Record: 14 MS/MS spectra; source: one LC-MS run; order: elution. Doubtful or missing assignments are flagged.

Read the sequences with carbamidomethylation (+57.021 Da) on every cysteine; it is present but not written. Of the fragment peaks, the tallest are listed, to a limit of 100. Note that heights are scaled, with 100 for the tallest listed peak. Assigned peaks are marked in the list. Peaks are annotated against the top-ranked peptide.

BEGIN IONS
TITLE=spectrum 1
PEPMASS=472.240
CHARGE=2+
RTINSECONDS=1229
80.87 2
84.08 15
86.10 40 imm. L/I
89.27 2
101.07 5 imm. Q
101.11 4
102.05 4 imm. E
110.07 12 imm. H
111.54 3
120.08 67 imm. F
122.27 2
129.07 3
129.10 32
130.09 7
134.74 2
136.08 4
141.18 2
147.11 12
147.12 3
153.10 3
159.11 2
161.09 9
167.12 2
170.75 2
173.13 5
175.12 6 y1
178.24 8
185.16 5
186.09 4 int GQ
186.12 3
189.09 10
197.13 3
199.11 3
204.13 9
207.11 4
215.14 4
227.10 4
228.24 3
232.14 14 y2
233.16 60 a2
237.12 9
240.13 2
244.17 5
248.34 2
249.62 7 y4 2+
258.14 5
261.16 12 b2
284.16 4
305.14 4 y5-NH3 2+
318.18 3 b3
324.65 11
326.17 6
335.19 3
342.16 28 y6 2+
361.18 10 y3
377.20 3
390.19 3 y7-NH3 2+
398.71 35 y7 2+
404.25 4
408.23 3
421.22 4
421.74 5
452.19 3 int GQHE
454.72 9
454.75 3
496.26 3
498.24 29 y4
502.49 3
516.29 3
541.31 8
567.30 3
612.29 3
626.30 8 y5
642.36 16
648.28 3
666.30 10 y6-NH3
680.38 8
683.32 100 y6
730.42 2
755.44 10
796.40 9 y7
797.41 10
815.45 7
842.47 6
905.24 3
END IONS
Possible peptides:
1. FLGQHEGR (near certain, 99%)
Mods: none
Explained intensity: 58%
Bonds covered: 7 of 7

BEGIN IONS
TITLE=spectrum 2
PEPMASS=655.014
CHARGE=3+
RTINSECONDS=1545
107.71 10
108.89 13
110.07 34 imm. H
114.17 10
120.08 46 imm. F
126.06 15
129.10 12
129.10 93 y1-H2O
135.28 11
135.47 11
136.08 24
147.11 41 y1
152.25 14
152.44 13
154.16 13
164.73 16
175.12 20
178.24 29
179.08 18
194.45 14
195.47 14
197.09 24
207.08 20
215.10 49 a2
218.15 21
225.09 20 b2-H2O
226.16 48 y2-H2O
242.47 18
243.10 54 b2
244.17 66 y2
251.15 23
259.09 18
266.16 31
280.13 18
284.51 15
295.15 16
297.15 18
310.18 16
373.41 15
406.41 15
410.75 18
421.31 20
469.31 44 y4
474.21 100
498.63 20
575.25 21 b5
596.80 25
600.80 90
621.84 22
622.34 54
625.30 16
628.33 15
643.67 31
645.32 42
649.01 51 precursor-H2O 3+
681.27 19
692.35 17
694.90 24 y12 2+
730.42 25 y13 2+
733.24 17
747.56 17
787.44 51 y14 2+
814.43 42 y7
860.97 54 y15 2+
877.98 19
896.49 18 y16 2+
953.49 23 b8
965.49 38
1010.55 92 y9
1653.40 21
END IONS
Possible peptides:
1. (ac)-EAFNALHKPVSEEPKPK (very likely, 85%)
Mods: acetylation on the N-terminus
Explained intensity: 44%
Bonds covered: 10 of 16

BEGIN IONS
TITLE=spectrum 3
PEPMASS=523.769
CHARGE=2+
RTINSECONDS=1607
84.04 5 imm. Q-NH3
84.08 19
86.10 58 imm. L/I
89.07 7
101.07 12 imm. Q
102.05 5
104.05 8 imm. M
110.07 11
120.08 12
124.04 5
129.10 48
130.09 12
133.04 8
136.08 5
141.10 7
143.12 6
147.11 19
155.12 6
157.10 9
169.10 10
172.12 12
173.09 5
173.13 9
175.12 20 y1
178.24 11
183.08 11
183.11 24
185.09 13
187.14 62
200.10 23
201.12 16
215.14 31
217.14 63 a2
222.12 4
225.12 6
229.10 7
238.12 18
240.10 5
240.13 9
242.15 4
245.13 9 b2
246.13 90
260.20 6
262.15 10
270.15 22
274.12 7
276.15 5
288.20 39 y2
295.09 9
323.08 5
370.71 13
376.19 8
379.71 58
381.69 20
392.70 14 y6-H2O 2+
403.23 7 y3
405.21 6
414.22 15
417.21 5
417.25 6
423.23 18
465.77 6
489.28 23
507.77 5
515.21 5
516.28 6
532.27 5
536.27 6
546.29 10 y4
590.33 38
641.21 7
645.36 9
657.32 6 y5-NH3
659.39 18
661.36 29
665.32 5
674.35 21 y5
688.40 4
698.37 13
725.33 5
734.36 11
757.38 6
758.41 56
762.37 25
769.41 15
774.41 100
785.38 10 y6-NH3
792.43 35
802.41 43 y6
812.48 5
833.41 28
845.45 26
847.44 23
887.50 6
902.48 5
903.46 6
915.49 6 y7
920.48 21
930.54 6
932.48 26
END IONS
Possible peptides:
1. MIQQE(me)DIR (toss-up, 55%)
2. MIQQED(me)IR (long shot, 15%)
Same sequence; the site is what is uncertain.

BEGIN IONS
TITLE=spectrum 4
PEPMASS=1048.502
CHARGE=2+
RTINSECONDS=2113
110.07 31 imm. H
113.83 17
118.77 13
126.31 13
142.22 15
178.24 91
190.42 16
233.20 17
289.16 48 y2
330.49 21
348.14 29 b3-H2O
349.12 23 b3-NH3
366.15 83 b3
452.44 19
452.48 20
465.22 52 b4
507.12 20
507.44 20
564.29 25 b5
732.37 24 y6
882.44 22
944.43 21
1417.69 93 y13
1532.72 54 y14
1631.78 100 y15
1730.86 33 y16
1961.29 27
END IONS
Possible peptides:
1. NNHVVDGADELTVTLNDNR (very likely, 90%)
Mods: none
Explained intensity: 63%
Bonds covered: 6 of 18

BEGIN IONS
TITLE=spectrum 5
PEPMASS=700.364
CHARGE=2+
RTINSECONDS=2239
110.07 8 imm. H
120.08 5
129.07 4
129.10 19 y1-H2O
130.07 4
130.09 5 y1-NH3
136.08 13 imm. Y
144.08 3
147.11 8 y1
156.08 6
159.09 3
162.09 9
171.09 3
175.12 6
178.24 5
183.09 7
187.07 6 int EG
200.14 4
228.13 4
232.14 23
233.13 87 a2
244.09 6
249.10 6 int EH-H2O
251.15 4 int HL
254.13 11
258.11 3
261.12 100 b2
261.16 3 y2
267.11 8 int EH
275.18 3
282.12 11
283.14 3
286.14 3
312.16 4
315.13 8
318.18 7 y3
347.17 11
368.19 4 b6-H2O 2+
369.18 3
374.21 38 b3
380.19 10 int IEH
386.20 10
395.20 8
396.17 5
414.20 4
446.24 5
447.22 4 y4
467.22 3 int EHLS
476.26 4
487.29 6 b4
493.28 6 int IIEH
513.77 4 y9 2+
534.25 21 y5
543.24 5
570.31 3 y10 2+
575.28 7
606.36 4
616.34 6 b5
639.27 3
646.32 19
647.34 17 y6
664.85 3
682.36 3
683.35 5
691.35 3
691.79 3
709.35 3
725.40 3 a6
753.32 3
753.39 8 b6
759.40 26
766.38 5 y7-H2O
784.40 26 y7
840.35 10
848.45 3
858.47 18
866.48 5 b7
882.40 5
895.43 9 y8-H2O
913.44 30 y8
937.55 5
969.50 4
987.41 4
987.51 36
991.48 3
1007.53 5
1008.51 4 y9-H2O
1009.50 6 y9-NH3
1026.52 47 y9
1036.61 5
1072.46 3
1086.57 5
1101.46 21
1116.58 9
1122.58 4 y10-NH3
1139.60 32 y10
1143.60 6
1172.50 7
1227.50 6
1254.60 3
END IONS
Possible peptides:
1. (+26)-AYIIEHLSEGNK (likely, 70%)

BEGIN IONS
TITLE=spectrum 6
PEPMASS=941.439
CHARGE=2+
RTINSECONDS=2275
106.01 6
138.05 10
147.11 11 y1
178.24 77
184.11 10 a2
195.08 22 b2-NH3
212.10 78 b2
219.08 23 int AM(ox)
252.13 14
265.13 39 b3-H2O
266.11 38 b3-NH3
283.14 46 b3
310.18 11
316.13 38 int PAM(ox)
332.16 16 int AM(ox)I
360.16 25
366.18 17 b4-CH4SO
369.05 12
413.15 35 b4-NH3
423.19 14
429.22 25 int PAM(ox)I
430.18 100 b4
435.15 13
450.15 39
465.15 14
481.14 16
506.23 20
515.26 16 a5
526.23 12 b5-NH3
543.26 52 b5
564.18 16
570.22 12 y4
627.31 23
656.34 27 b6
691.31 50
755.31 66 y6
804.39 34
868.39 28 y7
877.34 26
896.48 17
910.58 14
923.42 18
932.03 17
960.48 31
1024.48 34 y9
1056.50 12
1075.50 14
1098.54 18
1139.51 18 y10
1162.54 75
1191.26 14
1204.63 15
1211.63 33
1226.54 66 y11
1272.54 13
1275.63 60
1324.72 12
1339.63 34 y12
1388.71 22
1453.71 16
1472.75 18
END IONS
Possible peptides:
1. NPAM(ox)ILSDGVIGQMM(diox)EK (toss-up, 45%)
2. NPAM(ox)ILSDGVIGQM(diox)MEK (toss-up, 45%)
Same sequence; the site is what is uncertain.

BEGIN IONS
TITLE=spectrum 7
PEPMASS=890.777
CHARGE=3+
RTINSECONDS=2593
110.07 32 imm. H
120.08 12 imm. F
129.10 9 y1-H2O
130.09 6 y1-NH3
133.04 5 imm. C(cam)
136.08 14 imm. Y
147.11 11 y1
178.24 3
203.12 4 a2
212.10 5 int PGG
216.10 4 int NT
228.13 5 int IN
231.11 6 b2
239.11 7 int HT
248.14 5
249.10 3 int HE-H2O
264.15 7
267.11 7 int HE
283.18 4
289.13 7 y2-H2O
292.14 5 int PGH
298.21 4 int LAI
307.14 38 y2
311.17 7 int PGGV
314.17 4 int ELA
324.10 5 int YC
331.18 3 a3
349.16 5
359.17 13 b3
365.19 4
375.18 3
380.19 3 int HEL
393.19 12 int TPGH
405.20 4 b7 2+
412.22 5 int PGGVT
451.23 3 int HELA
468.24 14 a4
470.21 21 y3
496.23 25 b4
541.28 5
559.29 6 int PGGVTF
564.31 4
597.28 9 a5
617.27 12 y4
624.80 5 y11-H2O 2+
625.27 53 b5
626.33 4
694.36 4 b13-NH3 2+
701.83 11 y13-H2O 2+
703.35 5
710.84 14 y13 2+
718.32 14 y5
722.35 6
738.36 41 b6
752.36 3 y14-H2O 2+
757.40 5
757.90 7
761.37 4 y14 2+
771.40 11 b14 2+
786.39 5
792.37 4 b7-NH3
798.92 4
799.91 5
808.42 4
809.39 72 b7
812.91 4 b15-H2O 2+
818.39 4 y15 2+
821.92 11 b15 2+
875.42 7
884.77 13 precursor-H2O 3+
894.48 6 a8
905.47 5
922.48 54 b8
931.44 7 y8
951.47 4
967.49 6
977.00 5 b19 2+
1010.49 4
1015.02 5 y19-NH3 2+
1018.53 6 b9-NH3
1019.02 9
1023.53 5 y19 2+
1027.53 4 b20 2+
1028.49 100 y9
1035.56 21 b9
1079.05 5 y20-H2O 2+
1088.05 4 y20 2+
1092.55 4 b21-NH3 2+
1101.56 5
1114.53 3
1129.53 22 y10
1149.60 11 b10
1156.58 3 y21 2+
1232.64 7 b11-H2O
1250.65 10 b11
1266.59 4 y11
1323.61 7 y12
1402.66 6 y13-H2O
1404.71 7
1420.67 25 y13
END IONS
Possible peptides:
1. (+26)-FGQHELAIINTPGHTPGGVTFYCK (very likely, 85%)
Mods: an acetaldehyde adduct on the N-terminus
Explained intensity: 87%
Bonds covered: 20 of 23

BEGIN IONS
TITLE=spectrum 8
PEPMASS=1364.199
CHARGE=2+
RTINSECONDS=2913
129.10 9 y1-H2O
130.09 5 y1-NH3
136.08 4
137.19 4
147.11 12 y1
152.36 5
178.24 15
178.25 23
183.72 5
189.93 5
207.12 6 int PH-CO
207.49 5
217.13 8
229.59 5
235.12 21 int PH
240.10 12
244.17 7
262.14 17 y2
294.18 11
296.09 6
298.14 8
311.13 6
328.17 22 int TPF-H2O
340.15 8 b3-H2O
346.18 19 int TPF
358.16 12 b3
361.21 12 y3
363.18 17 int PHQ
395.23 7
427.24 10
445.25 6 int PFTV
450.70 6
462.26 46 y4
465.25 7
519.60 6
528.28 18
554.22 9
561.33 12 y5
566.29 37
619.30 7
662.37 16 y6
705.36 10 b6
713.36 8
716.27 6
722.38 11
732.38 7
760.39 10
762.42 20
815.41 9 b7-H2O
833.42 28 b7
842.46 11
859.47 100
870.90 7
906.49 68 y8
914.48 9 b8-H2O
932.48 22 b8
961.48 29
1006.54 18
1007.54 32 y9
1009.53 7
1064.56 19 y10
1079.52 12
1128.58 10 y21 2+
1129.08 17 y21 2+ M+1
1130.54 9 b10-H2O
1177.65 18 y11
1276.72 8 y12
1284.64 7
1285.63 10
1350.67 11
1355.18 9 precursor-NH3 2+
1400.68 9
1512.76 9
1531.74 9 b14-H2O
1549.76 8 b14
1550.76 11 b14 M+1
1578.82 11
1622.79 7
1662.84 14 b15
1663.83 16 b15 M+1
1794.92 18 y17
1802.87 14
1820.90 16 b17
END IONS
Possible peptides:
1. ELDLPHQVTDNTSVLGTPFTVTVDK isolated at M+1 (near certain, 99%)
Mods: none
Explained intensity: 52%
Bonds covered: 16 of 24

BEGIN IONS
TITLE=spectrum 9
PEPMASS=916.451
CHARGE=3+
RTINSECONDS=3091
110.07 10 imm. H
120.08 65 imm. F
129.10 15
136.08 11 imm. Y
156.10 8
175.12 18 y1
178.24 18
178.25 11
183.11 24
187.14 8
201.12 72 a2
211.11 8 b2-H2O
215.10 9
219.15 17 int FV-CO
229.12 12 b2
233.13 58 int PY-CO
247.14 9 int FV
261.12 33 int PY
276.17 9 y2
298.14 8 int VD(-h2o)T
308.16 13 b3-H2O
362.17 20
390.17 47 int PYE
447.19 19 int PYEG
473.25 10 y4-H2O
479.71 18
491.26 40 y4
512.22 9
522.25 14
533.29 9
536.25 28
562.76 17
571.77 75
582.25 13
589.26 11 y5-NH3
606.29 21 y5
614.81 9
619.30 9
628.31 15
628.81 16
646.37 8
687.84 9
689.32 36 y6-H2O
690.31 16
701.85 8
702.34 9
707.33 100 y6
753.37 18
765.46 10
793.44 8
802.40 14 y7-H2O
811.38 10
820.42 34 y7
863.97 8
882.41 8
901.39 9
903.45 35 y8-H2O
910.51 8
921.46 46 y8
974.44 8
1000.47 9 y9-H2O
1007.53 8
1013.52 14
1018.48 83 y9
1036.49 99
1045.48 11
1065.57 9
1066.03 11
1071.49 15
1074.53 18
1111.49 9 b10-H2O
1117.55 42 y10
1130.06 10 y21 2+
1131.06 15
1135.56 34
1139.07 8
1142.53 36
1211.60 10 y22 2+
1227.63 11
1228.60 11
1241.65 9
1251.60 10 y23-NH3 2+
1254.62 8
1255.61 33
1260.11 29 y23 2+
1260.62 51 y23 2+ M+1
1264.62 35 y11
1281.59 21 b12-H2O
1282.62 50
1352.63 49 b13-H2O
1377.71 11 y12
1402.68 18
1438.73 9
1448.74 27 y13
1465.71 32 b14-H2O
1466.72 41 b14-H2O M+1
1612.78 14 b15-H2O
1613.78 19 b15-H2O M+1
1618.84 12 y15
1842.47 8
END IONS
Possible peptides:
1. EVPYEGYGPHGIAIFVD(-h2o)TLTDNTTR (likely, 75%)
2. EVPYE(-h2o)GYGPHGIAIFVDTLTDNTTR (long shot, 10%)
Same sequence; the site is what is uncertain.

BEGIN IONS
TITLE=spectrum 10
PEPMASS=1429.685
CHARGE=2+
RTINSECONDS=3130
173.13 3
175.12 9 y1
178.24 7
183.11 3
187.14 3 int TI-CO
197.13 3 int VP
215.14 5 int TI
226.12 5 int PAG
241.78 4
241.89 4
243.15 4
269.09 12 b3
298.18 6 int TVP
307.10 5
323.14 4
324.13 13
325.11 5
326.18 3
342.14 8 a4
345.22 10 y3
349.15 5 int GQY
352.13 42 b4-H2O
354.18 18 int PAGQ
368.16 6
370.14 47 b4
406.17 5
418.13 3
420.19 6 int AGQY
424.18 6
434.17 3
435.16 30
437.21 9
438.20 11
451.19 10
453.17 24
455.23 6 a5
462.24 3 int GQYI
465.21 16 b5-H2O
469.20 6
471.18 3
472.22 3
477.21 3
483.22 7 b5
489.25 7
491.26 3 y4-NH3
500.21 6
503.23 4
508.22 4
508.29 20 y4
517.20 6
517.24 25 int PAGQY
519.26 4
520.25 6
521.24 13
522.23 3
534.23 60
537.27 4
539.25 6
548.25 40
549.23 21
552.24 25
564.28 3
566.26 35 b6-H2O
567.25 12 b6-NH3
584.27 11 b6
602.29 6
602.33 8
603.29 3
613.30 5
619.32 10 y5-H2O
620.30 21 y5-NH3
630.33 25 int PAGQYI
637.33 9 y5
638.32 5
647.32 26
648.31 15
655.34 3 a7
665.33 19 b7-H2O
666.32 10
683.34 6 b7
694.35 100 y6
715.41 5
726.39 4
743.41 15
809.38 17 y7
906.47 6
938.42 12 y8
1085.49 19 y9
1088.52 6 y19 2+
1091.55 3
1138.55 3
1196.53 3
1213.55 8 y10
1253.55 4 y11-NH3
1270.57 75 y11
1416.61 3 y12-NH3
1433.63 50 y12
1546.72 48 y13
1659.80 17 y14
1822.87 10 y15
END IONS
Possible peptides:
1. N(-nh3)GNTITVPAGQYILYGQFEDGEYGIR (long shot, 35%)
2. NGN(-nh3)TITVPAGQYILYGQFEDGEYGIR (long shot, 35%)
Same sequence; the site is what is uncertain.

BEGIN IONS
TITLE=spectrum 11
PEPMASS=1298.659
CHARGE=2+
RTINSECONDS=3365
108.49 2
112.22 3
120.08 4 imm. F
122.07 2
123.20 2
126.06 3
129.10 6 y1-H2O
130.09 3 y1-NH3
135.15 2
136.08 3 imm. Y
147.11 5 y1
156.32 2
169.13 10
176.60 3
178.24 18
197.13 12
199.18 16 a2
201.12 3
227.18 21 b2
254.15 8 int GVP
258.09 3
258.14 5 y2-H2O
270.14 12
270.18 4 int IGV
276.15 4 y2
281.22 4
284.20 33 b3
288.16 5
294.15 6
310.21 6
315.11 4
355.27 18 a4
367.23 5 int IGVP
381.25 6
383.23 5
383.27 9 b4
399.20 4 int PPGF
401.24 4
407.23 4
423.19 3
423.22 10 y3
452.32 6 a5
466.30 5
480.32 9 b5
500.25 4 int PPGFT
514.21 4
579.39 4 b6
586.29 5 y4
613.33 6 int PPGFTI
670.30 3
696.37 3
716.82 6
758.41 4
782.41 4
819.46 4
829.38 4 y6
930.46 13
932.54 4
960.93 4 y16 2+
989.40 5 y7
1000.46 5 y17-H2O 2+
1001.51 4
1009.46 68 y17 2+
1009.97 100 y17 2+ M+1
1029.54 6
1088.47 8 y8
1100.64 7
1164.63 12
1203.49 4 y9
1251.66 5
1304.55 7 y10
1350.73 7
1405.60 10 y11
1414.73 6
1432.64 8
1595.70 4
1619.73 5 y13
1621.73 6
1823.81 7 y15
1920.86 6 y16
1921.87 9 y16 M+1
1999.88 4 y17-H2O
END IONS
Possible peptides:
1. LIGVPVPPGFTITTDVCNEYFEK (near certain, 99%)
Mods: only the fixed ones
Explained intensity: 65%
Bonds covered: 18 of 22

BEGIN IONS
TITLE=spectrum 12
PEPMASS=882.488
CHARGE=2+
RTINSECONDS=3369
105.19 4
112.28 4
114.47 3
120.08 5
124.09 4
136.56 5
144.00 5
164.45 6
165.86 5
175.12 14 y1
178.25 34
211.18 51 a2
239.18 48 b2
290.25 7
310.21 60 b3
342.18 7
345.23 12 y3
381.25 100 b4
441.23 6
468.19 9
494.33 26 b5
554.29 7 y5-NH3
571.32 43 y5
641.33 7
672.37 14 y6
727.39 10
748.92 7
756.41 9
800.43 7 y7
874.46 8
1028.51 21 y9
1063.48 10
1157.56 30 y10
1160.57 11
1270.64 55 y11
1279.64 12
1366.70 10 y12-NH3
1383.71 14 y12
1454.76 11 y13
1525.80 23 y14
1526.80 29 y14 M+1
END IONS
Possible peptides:
1. (+26)-IVAAILENNQTPEGIR (very likely, 90%)
Mods: an acetaldehyde adduct on the N-terminus
Explained intensity: 77%
Bonds covered: 11 of 15

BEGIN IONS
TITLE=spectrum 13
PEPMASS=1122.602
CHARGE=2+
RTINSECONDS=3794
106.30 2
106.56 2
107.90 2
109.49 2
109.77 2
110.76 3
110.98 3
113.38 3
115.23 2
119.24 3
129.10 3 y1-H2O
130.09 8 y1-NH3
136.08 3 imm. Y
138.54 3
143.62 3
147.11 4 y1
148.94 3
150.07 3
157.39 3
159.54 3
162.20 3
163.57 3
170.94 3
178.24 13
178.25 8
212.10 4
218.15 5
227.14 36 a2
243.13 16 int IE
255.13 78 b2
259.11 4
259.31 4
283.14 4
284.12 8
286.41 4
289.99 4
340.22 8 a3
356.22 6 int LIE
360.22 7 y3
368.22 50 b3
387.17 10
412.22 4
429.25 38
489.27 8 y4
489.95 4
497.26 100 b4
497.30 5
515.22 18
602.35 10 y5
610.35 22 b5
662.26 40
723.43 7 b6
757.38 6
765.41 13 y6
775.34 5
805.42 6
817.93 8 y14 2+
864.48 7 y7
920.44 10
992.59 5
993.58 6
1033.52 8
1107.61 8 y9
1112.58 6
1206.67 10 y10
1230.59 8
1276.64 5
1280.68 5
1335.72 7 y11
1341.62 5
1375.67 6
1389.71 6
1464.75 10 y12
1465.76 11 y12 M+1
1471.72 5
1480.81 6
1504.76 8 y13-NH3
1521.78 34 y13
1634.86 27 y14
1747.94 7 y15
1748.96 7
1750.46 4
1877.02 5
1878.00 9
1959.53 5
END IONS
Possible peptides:
1. (+26)-DLIEIIGEEVDKVYLENVK (very likely, 90%)
Mods: an acetaldehyde adduct on the N-terminus
Explained intensity: 59%
Bonds covered: 15 of 18

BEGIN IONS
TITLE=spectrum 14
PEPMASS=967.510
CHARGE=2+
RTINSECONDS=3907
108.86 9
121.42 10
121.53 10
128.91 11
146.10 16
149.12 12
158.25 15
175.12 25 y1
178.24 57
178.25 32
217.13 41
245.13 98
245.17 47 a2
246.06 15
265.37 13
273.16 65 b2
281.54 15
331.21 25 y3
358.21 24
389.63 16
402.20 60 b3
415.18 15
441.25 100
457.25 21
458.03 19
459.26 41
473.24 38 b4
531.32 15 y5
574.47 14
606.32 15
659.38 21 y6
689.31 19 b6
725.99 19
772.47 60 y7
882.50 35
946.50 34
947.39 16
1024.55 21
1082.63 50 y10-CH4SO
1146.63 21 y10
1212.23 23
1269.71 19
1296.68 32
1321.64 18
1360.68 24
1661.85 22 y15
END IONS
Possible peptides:
1. (+26)-VFEAESVM(ox)NIIQSIGVR (very likely, 90%)
Mods: an acetaldehyde adduct on the N-terminus and oxidation on M8
Explained intensity: 35%
Bonds covered: 10 of 16

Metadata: Organism: Prevotella intermedia ATCC 25611 = DSM 20706. Protein cleavage by trypsin. Run on Orbitrap Fusion Lumos, fragmented with HCD.